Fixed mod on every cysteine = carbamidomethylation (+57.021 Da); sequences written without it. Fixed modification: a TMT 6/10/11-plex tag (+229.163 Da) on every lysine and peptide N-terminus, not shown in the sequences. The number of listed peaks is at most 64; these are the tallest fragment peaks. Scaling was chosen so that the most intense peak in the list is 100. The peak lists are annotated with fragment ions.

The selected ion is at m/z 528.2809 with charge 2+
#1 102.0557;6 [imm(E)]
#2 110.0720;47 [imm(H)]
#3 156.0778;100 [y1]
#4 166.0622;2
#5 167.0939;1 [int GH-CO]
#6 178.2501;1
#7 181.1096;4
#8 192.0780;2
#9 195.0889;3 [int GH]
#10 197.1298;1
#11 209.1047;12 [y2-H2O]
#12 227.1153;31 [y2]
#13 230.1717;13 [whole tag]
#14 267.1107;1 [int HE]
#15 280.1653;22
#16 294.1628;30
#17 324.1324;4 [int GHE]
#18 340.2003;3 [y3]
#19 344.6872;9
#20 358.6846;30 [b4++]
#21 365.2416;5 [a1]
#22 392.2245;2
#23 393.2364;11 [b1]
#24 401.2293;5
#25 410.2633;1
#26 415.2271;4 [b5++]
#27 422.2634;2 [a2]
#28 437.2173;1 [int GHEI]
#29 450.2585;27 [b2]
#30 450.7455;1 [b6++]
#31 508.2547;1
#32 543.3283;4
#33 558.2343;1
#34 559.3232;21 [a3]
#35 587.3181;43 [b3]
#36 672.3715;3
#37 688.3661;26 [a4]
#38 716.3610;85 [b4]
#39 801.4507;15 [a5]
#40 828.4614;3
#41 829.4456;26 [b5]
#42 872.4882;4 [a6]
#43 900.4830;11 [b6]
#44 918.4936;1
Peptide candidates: {"YGHEIAH": 0.98}
Modifications: only the fixed ones; Precursor error: +7.0 ppm; From protein: Radical SAM domain protein (Dhaf_4178, B8FTU4); Location: 124-130; Protein's organism: Desulfitobacterium hafniense; Precursor neutral mass: 1054.547 Da; Residues whose order the peaks leave open: none

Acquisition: Taxonomy: Desulfitobacterium hafniense DCB-2. Sample details: strain: DCB-2; material: cells; extract: OFF-Gel peptide fraction; fraction: 08. Proteolytic enzyme: trypsin. Instrument used: Orbitrap Fusion Lumos. Fragmentation used: HCD.